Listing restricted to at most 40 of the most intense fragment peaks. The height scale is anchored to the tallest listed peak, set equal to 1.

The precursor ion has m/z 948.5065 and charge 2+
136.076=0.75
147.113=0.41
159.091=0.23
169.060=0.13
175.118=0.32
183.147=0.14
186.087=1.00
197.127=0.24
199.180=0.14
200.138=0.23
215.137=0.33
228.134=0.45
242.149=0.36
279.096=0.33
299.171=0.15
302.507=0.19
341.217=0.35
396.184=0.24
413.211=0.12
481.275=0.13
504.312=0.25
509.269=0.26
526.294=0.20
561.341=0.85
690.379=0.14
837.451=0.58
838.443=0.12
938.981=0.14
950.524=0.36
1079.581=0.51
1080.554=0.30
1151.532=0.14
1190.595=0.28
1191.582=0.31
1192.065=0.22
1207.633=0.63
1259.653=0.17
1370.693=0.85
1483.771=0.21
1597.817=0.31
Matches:
- GQLNLYQEIFEGPFLK, probability 90%
PTMs: none; Molecular formula: C90H134N20O25; Theoretical neutral mass: 1894.9829 Da; Precursor error: +8.2 ppm; Intensity explained: 74%; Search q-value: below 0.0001; Organism: Nasonia vitripennis; Observed mass: 1894.998 Da
Peak identities: 147.113: y1, 504.312: y4, 561.341: y5, 690.379: y6, 837.451: y7, 950.524: y8, 1079.581: y9, 1207.633: y10, 1370.693: y11, 1483.771: y12, 1597.817: y13, 186.087: b2, 299.171: b3, 413.211: b4, 526.294: b5, 1190.595: y10-NH3, 169.060: b2-NH3, 396.184: b4-NH3, 509.269: b5-NH3, 200.138: internal LN-CO, 228.134: internal LN, 242.149: internal QL, 341.217: internal LNL, 136.076: imm(Y)

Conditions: Organism: Nasonia vitripennis. The protease here was trypsin. Instrument = Q Exactive HF.